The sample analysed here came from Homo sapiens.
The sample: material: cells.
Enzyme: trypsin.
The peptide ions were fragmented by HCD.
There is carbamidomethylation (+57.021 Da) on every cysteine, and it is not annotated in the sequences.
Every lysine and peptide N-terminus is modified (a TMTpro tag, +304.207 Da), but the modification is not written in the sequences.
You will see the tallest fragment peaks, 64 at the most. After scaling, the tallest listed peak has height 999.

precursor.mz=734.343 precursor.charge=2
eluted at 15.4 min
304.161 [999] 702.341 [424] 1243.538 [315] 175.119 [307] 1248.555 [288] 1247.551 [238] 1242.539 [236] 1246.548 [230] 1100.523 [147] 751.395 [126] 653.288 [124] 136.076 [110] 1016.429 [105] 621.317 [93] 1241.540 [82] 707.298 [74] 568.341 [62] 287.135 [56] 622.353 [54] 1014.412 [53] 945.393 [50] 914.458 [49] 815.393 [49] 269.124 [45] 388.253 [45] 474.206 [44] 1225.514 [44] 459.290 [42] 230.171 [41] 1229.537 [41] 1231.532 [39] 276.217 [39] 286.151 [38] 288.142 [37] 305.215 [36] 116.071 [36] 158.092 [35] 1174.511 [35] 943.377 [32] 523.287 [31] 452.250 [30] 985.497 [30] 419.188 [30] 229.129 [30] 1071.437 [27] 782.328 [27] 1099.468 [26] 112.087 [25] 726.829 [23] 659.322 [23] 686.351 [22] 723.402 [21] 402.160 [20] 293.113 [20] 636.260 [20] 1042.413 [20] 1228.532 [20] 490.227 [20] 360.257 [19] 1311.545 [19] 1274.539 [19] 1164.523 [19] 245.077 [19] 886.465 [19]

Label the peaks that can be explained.
175.119 [y1 +R], 304.161 [y2 +E], 419.188 [y3 +D], 490.227 [y4 +A], 653.288 [y5 +Y], 782.328 [y6 +E], 945.393 [y7 +Y], 1016.429 [y8 +A], 452.250 [b1 +M[Oxidation]], 523.287 [b2 +A], 686.351 [b3 +Y], 815.393 [b4 +E], 1164.523 [b7 +YAD], 158.092 [y1-NH3], 286.151 [y2-H2O], 287.135 [y2-NH3], 402.160 [y3-NH3], 636.260 [y5-NH3], 459.290 [b2-CH4SO], 622.353 [b3-CH4SO], 751.395 [b4-CH4SO], 914.458 [b5-CH4SO], 985.497 [b6-CH4SO], 1100.523 [b7-CH4SO], 702.341 [precursor-CH4SO 2+], 112.087 [imm. R-NH3], 136.076 [imm. Y], 305.215 [tag ion]

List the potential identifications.
1. M[Oxidation]AYEYADER	99%

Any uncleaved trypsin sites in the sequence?
Zero missed sites.